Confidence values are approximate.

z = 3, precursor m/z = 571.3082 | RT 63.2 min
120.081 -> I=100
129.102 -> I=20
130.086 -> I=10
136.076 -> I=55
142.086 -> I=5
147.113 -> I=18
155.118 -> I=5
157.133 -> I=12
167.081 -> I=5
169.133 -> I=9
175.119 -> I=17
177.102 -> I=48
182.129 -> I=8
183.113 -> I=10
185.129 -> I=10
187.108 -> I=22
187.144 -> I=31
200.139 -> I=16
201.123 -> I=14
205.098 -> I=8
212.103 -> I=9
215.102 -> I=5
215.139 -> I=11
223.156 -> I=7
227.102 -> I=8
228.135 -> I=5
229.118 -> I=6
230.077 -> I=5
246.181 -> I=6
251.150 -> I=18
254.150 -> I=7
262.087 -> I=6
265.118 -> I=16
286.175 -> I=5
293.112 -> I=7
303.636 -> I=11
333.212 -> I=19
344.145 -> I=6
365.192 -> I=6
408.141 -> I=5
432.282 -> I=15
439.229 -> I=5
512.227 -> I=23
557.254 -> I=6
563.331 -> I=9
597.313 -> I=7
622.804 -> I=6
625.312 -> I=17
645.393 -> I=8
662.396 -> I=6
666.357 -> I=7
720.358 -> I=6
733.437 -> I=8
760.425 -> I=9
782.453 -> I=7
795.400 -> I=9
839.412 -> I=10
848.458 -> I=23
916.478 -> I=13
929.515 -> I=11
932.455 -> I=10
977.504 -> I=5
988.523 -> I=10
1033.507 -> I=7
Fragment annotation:
y1-H2O 129.102
y1-NH3 130.086
y1 147.113
a2 223.156
b2 251.150
y2 333.212
DLD internal 344.145
b3 365.192
y3 432.282
b4 512.227
a5 597.313
b5 625.312
y5 645.393
y6 760.425
b7 839.412
y8 988.523
Candidate: LHNM(ox)IVDLDNVVK(cm)K
Confidence: 75%
Observed mass: 1710.903 Da

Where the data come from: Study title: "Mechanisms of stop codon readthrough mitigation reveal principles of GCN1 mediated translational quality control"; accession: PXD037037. The study covers Caenorhabditis elegans and Homo sapiens. Proteins were digested with trypsin. MS instrument: Q Exactive HF | fragmentation: HCD.